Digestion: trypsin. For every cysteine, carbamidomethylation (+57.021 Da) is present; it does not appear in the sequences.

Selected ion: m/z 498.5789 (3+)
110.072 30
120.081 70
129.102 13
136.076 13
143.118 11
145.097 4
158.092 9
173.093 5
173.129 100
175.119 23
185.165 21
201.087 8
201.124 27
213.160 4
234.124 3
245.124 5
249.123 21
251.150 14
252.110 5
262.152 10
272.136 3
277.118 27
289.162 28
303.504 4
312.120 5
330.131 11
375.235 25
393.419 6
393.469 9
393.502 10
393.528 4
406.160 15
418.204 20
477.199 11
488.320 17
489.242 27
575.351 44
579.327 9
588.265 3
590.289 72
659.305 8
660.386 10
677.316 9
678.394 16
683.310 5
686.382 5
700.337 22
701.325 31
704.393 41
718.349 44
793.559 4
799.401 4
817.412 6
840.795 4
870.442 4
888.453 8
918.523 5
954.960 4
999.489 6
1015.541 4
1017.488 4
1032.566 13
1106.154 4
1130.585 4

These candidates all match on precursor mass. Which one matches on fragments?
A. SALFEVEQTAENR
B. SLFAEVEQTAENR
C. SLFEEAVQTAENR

Option: C; peptide: SLFEEAVQTAENR.

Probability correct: 99%
Explained peaks: {"175.119": "y1", "289.162": "y2", "418.204": "y3", "489.242": "y4", "245.124": "y4++", "590.289": "y5", "718.349": "y6", "817.412": "y7", "888.453": "y8", "1017.488": "y9", "201.124": "b2", "677.316": "b6", "158.092": "y1-NH3", "272.136": "y2-NH3", "700.337": "y6-H2O", "701.325": "y6-NH3", "799.401": "y7-H2O", "870.442": "y8-H2O", "999.489": "y9-H2O", "588.265": "b5-H2O", "659.305": "b6-H2O", "173.129": "a2", "145.097": "TA-CO internal", "173.093": "TA internal", "201.087": "EA internal", "249.123": "FE-CO internal", "277.118": "FE internal", "312.120": "EEA-H2O internal", "330.131": "EEA internal", "406.160": "FEE internal", "477.199": "FEEA internal", "120.081": "imm F"}
Further peaks fit a co-eluting peptide: VILHNTLESLLSR, charge 3, m/z 498.96; its peaks: b2 213.160, y2 262.152, y3 375.235, y4 488.320, y5 575.351, b6 678.394, y6 704.393, y8 918.523, y9 1032.566